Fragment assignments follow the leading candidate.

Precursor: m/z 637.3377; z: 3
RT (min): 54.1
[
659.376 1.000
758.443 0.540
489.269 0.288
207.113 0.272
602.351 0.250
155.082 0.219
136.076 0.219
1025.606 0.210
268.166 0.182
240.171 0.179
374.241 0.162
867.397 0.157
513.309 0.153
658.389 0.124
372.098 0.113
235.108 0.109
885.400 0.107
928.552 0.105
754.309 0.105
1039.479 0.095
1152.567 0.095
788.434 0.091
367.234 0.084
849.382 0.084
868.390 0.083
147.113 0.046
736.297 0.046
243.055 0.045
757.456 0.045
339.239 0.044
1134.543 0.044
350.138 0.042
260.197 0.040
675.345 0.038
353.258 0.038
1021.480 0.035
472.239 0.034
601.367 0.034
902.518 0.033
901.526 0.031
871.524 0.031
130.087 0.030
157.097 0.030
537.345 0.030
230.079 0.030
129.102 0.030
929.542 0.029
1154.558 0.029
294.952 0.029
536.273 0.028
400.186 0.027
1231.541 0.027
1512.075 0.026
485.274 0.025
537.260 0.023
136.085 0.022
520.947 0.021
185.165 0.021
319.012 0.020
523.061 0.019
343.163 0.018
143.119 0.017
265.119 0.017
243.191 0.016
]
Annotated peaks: y1 147.11 | y2 260.20 | y3 374.24 | y4 489.27 | y5 602.35 | y6 659.38 | y7 758.44 | y8 871.52 | y9 928.55 | y10 1025.61 | y10^2 513.31 | b2 235.11 | b3 350.14 | b8 885.40 | b10 1039.48 | b11 1152.57 | y1-H2O 129.10 | y1-NH3 130.09 | y4-NH3 472.24 | b7-H2O 754.31 | b8-H2O 867.40 | b10-H2O 1021.48 | b11-H2O 1134.54 | a2 207.11 | int PG 155.08 | int VG 157.10 | int N[Deamidated]N 230.08 | int TY 265.12 | int LPG 268.17 | int LN[Deamidated]N 343.16 | int PGIV 367.23 | int GLN[Deamidated]N 400.19 | int PGIVGL 537.35 | immonium Y 136.08
Candidate peptides:
1) AYDGTTYLPGIVGLN[Deamidated]NIK	0.95
Formula: C87H136N20O28
Calculated monoisotopic mass: 1908.9833 Da
Error: +4.2 ppm
Share of listed intensity explained: 78%
Backbone bonds with an ion: 12 of 17
From protein: Ubiquitin carboxyl-terminal hydrolase 39 (USP39, Q53GS9)
Location: 214-231
Taxon: Homo sapiens
Neutral mass: 1908.991 Da
Stretches of unproven order: A1-Y2, G4-L8

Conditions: Species of origin: Homo sapiens. Protein cleavage by trypsin. Fragmentation type: HCD.